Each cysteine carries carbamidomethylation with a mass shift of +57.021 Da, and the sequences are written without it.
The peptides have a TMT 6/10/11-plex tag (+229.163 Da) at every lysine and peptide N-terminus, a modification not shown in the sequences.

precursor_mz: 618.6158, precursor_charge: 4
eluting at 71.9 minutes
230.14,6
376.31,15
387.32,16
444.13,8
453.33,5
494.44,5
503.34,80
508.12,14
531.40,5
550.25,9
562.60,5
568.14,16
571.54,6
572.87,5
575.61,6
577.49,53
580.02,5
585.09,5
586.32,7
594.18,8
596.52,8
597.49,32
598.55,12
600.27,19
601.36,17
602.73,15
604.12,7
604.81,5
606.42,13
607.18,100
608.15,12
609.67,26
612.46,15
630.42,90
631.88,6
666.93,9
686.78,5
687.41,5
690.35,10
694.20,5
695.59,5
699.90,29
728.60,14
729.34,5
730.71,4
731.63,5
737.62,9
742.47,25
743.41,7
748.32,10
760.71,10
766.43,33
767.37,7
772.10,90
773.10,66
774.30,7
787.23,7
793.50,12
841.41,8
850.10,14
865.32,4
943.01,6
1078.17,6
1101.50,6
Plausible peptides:
1. KGEIEEDLKPNGVLSR (very high)
PTMs: only the fixed ones
Chemical formula: C100[13C]12H190N25[15N]3O33
Calculated monoisotopic mass: 2470.4364 Da
Share of listed intensity explained: 40%
Cleavages seen: 12 of 15
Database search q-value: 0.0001
Taxon: Homo sapiens
Observed mass: 2470.434 Da
Order not fixed by the main ion series: G2-E3, P10-N11
Assigned peaks: {"387.32": "b3 2+", "444.13": "b4 2+", "531.40": "y5", "550.25": "y8 2+", "572.87": "b6 2+", "577.49": "b9 3+", "607.18": "y9 2+", "630.42": "b7 2+", "666.93": "b12 3+", "699.90": "b13 3+", "737.62": "b14 3+", "742.47": "y7", "743.41": "y7 isotope", "766.43": "b15 3+", "793.50": "y12 2+", "850.10": "y13 2+", "943.01": "y15 2+"}

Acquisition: The sample originates from Homo sapiens. Experimental condition: fraction: 5. Cleaved with trypsin. The measurements used Orbitrap Fusion Lumos as the mass spectrometer and CID for fragmentation. Fragment tolerance: 0.5 m/z.